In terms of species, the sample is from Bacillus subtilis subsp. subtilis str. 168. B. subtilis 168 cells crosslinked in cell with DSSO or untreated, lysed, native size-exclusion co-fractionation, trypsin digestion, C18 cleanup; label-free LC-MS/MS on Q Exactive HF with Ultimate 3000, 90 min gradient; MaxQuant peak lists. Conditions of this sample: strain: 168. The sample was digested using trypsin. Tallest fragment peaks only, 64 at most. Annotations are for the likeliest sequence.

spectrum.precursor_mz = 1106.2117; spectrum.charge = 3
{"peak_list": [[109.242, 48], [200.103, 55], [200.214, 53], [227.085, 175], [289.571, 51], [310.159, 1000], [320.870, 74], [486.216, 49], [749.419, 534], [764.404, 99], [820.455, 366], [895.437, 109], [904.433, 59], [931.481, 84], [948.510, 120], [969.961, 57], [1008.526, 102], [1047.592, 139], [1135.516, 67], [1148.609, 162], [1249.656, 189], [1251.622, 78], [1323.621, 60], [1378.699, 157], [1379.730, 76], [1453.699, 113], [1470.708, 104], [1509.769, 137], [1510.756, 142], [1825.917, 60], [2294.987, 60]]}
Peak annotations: 749.419 [y7], 820.455 [y8], 948.510 [y9], 1047.592 [y10], 1148.609 [y11], 1249.656 [y12], 1378.699 [y13], 1509.769 [y14], 764.404 [b7], 895.437 [b8], 1008.526 [b9], 1251.622 [b11], 1453.699 [b13], 904.433 [b14^2], 969.961 [b15^2], 1135.516 [b18^2], 931.481 [y9-NH3], 200.103 [internal QA], 486.216 [internal MK[+226.0776]]
Suggested sequence: VNKGDHLMINEAMK[+226.0776]METTVQAPFSGTIK (uncertain)